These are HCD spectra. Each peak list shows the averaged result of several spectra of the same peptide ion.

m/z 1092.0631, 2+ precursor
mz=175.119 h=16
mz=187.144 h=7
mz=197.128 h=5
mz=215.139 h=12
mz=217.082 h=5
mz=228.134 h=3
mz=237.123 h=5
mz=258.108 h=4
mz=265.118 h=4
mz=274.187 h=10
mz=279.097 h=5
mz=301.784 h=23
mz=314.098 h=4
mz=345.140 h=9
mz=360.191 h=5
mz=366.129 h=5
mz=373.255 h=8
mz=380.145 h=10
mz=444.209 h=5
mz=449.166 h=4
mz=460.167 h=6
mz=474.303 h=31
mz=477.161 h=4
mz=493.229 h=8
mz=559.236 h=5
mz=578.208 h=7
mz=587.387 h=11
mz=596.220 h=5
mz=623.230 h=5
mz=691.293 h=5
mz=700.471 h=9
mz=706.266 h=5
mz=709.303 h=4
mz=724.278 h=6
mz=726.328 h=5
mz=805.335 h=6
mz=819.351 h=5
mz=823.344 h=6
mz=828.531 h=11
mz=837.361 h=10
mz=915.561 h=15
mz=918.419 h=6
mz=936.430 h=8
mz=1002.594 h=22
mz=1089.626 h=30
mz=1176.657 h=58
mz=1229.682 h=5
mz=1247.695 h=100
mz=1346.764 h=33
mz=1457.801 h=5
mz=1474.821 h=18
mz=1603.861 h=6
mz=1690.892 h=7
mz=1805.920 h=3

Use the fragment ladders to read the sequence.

Precursor (2+) at m/z 1092.0631: neutral mass 2182.112 Da.

y series, read from the C-terminus, starting from water plus a proton (19.018):
y1 175.119: +156.101 = R
y2 274.187: +99.068 = V
y3 373.255: +99.068 = V
y4 474.303: +101.048 = T
y5 587.387: +113.084 = L/I
y6 700.471: +113.084 = L/I
y(n) 828.531: +128.060 = a gap that could be Q, or A + G
y(n) 915.561: +87.030 = S
y(n) 1002.594: +87.033 = S
y(n) 1089.626: +87.032 = S
y(n) 1176.657: +87.031 = S
y(n) 1247.695: +71.038 = A
y(n) 1346.764: +99.069 = V
y(n) 1474.821: +128.057 = Q
y(n) 1603.861: +129.040 = E
y(n) 1690.892: +87.031 = S
y(n) 1805.920: +115.028 = D
Delta (MH+ - last y): 377.20 = unidentified residues

b ions read from the N-terminal end; the starting point is a proton (1.007):
b2 215.139: +214.132 = a gap that could be L/I + T
b4 493.229: +278.090 = a gap that could be D + Y, or F + M, or M + M(+15.99)
b6 709.303: +216.074 = a gap that could be C + L/I, or D + T, or E + S
b7 837.361: +128.058 = Q
b8 936.430: +99.069 = V

Given the precursor mass, the b ion at 215.139 and the y ion at 1805.920 break bonds that are 163.07 apart: Y

What the steps support is (214.132 Da)YDSEQVASSSS(128.060 Da)LLTVVR; they leave the rest open. Any L could be I.

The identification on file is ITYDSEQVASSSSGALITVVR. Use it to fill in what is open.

214.132 = IT (calculated 214.132)
128.060 = GA (calculated 128.059)
Whole peptide: calculated 2182.112 Da, measured 2182.112.

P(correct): 0.99
Ions assigned:
- y1, 175.119
- a2, 187.144
- b2-H2O, 197.128
- b2, 215.139
- SE internal, 217.082
- QV internal, 228.134
- TY-CO internal, 237.123
- EQ internal, 258.108
- TY internal, 265.118
- y2, 274.187
- YD internal, 279.097
- SEQ internal, 345.140
- b3-H2O, 360.191
- YDS internal, 366.129
- y3, 373.255
- TYD internal, 380.145
- SEQV internal, 444.209
- DSEQ internal, 460.167
- y4, 474.303
- b4, 493.229
- y5, 587.387
- b6-H2O, 691.293
- y6, 700.471
- b6, 709.303
- b7-H2O, 819.351
- y8, 828.531
- b7, 837.361
- y9, 915.561
- b8-H2O, 918.419
- b8, 936.430
- y10, 1002.594
- y11, 1089.626
- y12, 1176.657
- y13-H2O, 1229.682
- y13, 1247.695
- y14, 1346.764
- y15-NH3, 1457.801
- y15, 1474.821
- y16, 1603.861
- y17, 1690.892
- y18, 1805.920